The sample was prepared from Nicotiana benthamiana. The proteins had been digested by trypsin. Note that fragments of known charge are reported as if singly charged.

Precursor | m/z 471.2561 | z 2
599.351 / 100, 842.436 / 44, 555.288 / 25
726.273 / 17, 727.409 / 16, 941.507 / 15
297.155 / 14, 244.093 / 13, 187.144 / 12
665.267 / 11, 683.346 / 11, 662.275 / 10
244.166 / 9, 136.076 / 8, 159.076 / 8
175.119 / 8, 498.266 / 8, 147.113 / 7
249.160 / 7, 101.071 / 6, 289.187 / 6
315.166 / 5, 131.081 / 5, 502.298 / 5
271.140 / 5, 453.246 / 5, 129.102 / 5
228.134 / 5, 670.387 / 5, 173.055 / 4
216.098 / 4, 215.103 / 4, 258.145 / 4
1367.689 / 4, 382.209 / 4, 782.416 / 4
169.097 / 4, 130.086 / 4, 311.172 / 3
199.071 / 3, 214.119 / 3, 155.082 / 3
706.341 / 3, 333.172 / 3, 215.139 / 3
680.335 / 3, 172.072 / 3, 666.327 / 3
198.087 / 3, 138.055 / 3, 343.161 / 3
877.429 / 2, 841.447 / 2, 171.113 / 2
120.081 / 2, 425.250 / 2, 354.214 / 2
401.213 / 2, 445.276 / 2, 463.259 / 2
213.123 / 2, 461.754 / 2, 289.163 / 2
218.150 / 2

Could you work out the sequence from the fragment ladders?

The uncharged mass of the precursor at m/z 471.2561 (2+) is 940.498 Da.

Take water plus a proton (19.018) as the start and read the y series from the C-terminus:
y1 147.113: +128.095 = K
y2 218.150: +71.037 = A
y3 289.187: +71.037 = A
y 445.276: +156.089 = maybe R, or G + V; order not shown
y 502.298: +57.022 = G
y 599.351: +97.053 = P
y 670.387: +71.036 = A
y 727.409: +57.022 = G
y 842.436: +115.027 = possibly D
What is left from the last y ion to MH+: 99.07 = V

b series from the N-terminal end, starting value H+ (1.007):
b2 215.103: +214.096 = maybe D + V; order not shown
b 343.161: +128.058 = maybe Q, or A + G; order not shown

That gives V[115.027 Da]GAPG[156.089 Da]AAK; these steps do not settle the rest.

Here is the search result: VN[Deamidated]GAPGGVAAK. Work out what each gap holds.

115.027 = N[Deamidated] (calculated 115.027)
156.089 = GV (calculated 156.090)
The peptide's calculated mass is 940.498 Da.

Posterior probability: 0.99
Assigned peaks: {"y7": 599.351, "y10": 842.436, "y9": 727.409, "parent": 941.507, "int N[Deamidated]GA": 244.093, "y1": 147.113, "y3": 289.187, "a4": 315.166, "y6": 502.298, "int PGGVAA": 453.246, "y1-H2O": 129.102, "int GVA": 228.134, "y8": 670.387, "int N[Deamidated]G": 173.055, "b2": 215.103, "int PGGVA": 382.209, "int AP": 169.097, "y1-NH3": 130.086, "int PGGV": 311.172, "int GGV": 214.119, "int PG": 155.082, "b4": 343.161, "int VA": 171.113, "y5": 445.276, "y2": 218.150}